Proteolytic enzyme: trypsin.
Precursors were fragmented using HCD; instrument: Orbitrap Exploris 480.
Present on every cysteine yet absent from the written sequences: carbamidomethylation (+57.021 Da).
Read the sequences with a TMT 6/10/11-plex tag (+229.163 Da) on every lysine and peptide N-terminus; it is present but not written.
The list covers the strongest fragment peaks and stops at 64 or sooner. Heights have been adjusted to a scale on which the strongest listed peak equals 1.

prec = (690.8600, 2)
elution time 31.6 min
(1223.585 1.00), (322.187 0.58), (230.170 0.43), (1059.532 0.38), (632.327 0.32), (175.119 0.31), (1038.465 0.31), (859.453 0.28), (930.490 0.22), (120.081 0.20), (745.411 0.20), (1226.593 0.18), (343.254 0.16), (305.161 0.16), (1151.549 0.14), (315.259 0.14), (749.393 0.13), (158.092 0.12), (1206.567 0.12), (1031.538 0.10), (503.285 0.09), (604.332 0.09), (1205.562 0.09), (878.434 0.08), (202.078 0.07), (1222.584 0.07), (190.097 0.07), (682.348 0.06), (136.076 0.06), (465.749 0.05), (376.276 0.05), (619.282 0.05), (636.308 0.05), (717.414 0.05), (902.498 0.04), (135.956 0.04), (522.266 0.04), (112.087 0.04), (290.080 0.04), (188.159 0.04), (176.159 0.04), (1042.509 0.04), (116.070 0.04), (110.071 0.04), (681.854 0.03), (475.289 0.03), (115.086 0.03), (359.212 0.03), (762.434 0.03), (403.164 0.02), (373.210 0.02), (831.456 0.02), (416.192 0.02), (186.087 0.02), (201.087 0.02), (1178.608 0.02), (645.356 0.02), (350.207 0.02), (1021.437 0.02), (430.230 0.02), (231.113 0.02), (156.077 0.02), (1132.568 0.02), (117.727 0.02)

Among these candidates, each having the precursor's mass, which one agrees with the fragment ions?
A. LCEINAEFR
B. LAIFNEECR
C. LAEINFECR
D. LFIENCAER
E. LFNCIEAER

Answer: A
The matched b and y ions number 14 for A, 3 for B, 3 for C, 3 for D and 3 for E.

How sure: firm
Annotation: imm(R-NH3) = 112.087; imm(F) = 120.081; y1-NH3 = 158.092; y1 = 175.119; int. NA = 186.087; int. AE = 201.087; tag ion = 230.170; int. CE = 290.080; y2-NH3 = 305.161; a1 = 315.259; y2 = 322.187; b1 = 343.254; int. CEI = 403.164; a2 = 475.289; b2 = 503.285; y4 = 522.266; a3 = 604.332; y5-NH3 = 619.282; b3 = 632.327; y5 = 636.308; precursor-H2O^2+ = 681.854; precursor-NH3^2+ = 682.348; a4 = 717.414; b4 = 745.411; y6 = 749.393; a5 = 831.456; b5 = 859.453; y7 = 878.434; a6 = 902.498; b6 = 930.490; y8-NH3 = 1021.437; a7 = 1031.538; y8 = 1038.465; b7-NH3 = 1042.509; b7 = 1059.532